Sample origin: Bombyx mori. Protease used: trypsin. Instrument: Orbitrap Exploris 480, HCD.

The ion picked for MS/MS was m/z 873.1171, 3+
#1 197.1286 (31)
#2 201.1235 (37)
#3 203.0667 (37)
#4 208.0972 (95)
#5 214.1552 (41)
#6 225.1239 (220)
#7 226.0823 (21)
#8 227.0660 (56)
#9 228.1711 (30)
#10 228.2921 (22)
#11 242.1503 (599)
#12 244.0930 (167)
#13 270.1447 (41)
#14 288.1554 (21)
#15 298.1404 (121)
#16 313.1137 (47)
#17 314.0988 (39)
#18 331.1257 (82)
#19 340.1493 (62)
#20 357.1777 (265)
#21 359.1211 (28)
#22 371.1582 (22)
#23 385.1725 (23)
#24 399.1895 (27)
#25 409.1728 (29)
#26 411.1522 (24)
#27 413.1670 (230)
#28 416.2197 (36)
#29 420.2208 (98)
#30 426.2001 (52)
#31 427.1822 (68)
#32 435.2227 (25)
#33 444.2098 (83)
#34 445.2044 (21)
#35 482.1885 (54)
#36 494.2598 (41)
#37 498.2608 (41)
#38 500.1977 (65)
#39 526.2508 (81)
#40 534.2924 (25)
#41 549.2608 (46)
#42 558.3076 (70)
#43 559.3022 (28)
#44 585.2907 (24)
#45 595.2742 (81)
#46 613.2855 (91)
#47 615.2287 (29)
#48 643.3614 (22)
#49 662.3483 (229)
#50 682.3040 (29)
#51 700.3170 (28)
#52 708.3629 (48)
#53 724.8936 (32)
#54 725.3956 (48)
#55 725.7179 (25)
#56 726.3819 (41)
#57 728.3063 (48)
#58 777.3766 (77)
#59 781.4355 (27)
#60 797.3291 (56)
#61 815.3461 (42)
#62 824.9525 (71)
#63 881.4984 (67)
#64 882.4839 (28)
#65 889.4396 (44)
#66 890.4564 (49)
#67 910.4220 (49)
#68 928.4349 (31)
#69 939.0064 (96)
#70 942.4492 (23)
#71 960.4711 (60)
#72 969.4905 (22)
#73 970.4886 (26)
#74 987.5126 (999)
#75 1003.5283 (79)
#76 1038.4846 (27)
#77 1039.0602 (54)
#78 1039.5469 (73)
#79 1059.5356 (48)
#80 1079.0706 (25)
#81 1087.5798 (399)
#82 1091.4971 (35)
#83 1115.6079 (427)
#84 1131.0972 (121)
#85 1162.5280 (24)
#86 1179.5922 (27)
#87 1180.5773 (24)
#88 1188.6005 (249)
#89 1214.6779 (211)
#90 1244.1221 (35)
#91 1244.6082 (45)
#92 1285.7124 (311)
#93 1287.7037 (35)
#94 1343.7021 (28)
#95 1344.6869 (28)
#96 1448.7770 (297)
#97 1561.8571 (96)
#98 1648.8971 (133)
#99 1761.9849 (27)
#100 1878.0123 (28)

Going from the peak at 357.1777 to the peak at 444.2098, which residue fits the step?
A difference of 87.0321 is observed; it matches serine (S), residue mass 87.0320.

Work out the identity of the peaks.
{"y_4": 420.2208, "y_5": 549.2608, "y_6": 662.3483, "y_7": 777.3766, "y_8": 890.4564, "y_9": 987.5126, "y_9(2+)": 494.2598, "y_10": 1115.6079, "y_10(2+)": 558.3076, "y_11": 1214.6779, "y_12": 1285.7124, "y_12(2+)": 643.3614, "y_13": 1448.7770, "y_13(2+)": 724.8936, "y_14": 1561.8571, "y_14(2+)": 781.4355, "y_15": 1648.8971, "y_15(2+)": 824.9525, "y_16": 1761.9849, "y_16(2+)": 881.4984, "y_17(2+)": 939.0064, "y_18(2+)": 1003.5283, "y_20(2+)": 1087.5798, "y_21(2+)": 1131.0972, "y_22(2+)": 1188.6005, "b_2": 242.1503, "b_3": 357.1777, "b_4": 444.2098, "y_9-NH3": 970.4886, "y_22-H2O(2+)": 1179.5922, "y_23-NH3(2+)": 1244.1221, "b_2-NH3": 225.1239, "b_3-NH3": 340.1493, "b_4-H2O": 426.2001, "b_4-NH3": 427.1822, "b_6-NH3": 595.2742, "b_10-H2O": 1038.4846, "a_2": 214.1552, "internal LS": 201.1235, "internal DS": 203.0667, "internal VK": 228.1711, "internal QD": 244.0930, "internal PAE": 298.1404, "internal QDS-H2O": 313.1137, "internal QDS": 331.1257, "internal DSPA": 371.1582, "internal SPAE": 385.1725, "internal PAED": 413.1670, "internal SLYA": 435.2227, "internal PAEDL": 526.2508, "internal PAEDLS": 613.2855, "y_13(2+) isotope": 725.3956}

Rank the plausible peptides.
LQDSPAEDLSLYAVKPLDLESASR (prob. 0.99)